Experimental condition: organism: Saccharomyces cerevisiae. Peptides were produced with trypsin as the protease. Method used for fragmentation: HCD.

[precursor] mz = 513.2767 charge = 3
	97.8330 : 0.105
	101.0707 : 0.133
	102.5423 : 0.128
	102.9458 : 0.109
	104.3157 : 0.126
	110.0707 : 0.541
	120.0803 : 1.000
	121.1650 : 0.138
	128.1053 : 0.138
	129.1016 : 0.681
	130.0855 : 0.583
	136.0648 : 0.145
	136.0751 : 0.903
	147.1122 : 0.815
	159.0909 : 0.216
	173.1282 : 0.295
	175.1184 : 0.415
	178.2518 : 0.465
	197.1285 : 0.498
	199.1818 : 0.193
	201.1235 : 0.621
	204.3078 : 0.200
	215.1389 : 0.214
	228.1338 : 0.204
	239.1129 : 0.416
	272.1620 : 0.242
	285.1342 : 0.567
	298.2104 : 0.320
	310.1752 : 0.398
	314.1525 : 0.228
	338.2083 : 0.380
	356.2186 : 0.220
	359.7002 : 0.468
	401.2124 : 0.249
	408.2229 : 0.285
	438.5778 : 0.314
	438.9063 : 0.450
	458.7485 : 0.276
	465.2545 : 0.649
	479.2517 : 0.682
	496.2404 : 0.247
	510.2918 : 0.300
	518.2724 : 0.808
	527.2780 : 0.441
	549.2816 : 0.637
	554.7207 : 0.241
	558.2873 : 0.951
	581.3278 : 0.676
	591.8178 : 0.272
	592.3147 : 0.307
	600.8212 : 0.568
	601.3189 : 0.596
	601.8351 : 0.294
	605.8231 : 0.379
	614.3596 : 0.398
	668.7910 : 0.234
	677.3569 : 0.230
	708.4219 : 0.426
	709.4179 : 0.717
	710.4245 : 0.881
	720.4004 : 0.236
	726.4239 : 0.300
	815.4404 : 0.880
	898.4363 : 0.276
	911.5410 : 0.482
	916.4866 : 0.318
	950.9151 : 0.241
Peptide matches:
1. (pyro)-QLLFHTPHASLYK - secure, 99%
Modifications: cyclisation to pyroglutamate on the N-terminus
Elemental formula: C74H108N18O18
Calculated mass: 1536.8089 Da
Explained intensity: 60%
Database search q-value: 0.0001
Precursor neutral mass: 1536.808 Da
Order taken from the database: Q1-L3
What each peak is:
| m/z | ion |
|---|---|
| 120.0803 | immonium F |
| 558.2873 | b10²⁺ |
| 136.0751 | immonium Y |
| 815.4404 | y7 |
| 147.1122 | y1 |
| 518.2724 | y9-H2O²⁺ |
| 479.2517 | b8²⁺ |
| 129.1016 | y1-H2O |
| 581.3278 | y5 |
| 549.2816 | b10-H2O²⁺ |
| 201.1235 | int SL |
| 601.3189 | y10²⁺ isotope |
| 130.0855 | y1-NH3 |
| 600.8212 | y10²⁺ |
| 285.1342 | int FH |
| 110.0707 | immonium H |
| 197.1285 | a2 |
| 359.7002 | y6²⁺ |
| 527.2780 | y9²⁺ |
| 239.1129 | int HT |
| 310.1752 | y2 |
| 338.2083 | b3 |
| 605.8231 | b11-H2O²⁺ |
| 916.4866 | y8 |
| 510.2918 | y4 |
| 173.1282 | int SL-CO |
| 408.2229 | y7²⁺ |
| 458.7485 | y8²⁺ |
| 272.1620 | int ASL |
| 101.0707 | immonium Q |